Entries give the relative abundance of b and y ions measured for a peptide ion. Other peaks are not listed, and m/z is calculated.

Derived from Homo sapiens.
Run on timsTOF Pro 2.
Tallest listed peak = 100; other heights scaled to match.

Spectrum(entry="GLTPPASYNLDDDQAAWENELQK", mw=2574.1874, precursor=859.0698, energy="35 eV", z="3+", ms2=[(272.16,68,"b3"),(466.27,35,"b5"),(517.30,36,"y4"),(537.30,100,"b6"),(624.34,40,"b7"),(631.34,65,"y5"),(760.38,34,"y6"),(946.46,46,"y7"),(1014.53,15,"b10"),(1017.50,84,"y8"),(1359.61,37,"b13")])

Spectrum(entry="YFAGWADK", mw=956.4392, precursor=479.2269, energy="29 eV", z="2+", ms2=[(262.14,37,"y2"),(333.18,42,"y3"),(519.26,35,"y4"),(576.28,62,"y5"),(647.31,100,"y6"),(794.38,26,"y7")])

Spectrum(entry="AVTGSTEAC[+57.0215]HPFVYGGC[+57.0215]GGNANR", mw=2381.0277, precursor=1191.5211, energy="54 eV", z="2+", ms2=[(717.34,38,"b8"),(748.32,30,"y7"),(862.36,29,"y9"),(877.37,22,"b9"),(1014.43,100,"b10"),(1025.42,54,"y10"),(1124.49,45,"y11"),(1357.62,42,"b13"),(1368.61,23,"y13"),(1634.73,21,"b16")])

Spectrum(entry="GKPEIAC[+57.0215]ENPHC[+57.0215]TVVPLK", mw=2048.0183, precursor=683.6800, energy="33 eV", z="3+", ms2=[(357.25,55,"y3"),(456.32,30,"y4"),(477.27,42,"y8^2+"),(525.79,52,"y9^2+"),(596.34,38,"b6"),(617.29,83,"b11^2+"),(747.83,42,"b13^2+"),(762.87,100,"y13^2+"),(816.46,46,"y7"),(819.41,68,"y14^2+"),(846.90,48,"b15^2+"),(932.46,42,"y16^2+"),(999.46,17,"b9")])

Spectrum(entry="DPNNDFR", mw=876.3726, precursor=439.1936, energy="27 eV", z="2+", ms2=[(322.19,65,"y2"),(327.13,29,"b3"),(437.21,56,"y3"),(441.17,100,"b4"),(551.26,59,"y4"),(665.30,57,"y5"),(762.35,32,"y6")])

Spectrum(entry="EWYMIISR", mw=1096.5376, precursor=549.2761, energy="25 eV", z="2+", ms2=[(262.15,18,"y2"),(316.13,21,"b2"),(375.24,61,"y3"),(479.19,25,"b3"),(488.32,55,"y4"),(619.36,88,"y5"),(723.32,9,"b5"),(782.42,100,"y6"),(836.40,16,"b6"),(968.50,4,"y7")])

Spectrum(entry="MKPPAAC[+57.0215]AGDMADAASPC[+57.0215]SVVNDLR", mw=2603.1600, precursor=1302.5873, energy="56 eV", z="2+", ms2=[(288.20,43,"y2"),(403.23,25,"y3"),(525.29,100,"b5"),(596.32,92,"b6"),(1059.53,53,"y9"),(1146.56,55,"y10"),(1201.52,38,"b12")])

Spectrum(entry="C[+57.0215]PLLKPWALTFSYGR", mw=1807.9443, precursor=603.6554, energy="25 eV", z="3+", ms2=[(371.17,32,"b3"),(395.20,42,"y3"),(448.25,41,"b7^2+"),(482.24,19,"y4"),(483.77,67,"b8^2+"),(484.26,3,"b4"),(540.31,26,"b9^2+"),(590.83,49,"b10^2+"),(599.31,18,"y10^2+"),(629.30,38,"y5"),(663.35,42,"y11^2+"),(664.37,13,"b11^2+"),(719.90,34,"y12^2+"),(730.35,100,"y6"),(776.44,44,"y13^2+"),(824.96,26,"y14^2+"),(843.44,21,"y7"),(914.47,26,"y8"),(966.52,25,"b8"),(1079.61,36,"b9"),(1180.65,30,"b10")])

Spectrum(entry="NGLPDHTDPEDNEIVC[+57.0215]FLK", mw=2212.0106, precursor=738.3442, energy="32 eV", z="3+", ms2=[(285.16,20,"b3"),(390.23,32,"y6^2+"),(407.27,31,"y3"),(567.30,33,"y4"),(653.27,40,"b12^2+"),(666.36,100,"y5"),(682.33,49,"y11^2+"),(735.34,21,"b7"),(739.85,40,"y12^2+"),(779.45,50,"y6"),(850.37,21,"b8"),(903.88,28,"b16^2+"),(908.49,41,"y7"),(916.41,49,"y15^2+"),(947.42,22,"b9"),(964.94,41,"y16^2+"),(1022.53,19,"y8"),(1049.99,30,"y18^2+"),(1076.46,20,"b10"),(1137.56,25,"y9"),(1266.60,27,"y10"),(1363.66,17,"y11")])